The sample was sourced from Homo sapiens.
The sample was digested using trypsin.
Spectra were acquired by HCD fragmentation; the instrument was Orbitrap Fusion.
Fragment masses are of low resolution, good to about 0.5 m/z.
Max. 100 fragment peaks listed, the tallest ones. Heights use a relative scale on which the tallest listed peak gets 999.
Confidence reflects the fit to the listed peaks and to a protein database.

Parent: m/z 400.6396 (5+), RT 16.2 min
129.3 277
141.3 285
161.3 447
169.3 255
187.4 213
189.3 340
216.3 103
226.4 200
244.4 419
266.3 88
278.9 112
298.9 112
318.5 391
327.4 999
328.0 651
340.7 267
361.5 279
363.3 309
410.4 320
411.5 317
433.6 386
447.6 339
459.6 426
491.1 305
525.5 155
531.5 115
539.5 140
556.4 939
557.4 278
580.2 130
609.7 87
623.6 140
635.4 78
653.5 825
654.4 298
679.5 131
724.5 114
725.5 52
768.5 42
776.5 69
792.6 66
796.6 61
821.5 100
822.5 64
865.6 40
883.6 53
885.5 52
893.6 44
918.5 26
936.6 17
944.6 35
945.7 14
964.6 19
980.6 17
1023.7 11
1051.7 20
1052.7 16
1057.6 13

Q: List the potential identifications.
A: TSTLTRPKVPPPAPPSKPK
Match probability: 99%
Could also be: nothing close

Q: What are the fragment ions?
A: y2 +PK = 244.4 | y4 +SK = 459.6 | y5 +P = 556.4 | y5^2 = 278.9 | y6 +P = 653.5 | y6^2 = 327.4 | y7 +A = 724.5 | y8 +P = 821.5 | y13^3 = 447.6 | b2 +TS = 189.3 | b8 = 885.5 | b10^3 +VP = 361.5 | y1-H2O = 129.3 | y2-H2O = 226.4 | y5-NH3 = 539.5 | y6-H2O = 635.4 | a2 = 161.3 | y5 13C = 557.4 | y6 13C = 654.4 | y7 13C = 725.5 | y8 13C = 822.5

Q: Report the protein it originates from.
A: SH3 and PX domain-containing protein 2A (SH3PXD2A, Q5TCZ1), residues 514 to 532.

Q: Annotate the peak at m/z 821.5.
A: m/z 821.5, ion y8, the last 8 residues (PAPPSKPK), charge 1+.

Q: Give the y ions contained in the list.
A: y2, y4, y5, y6, y7, y8 and y13.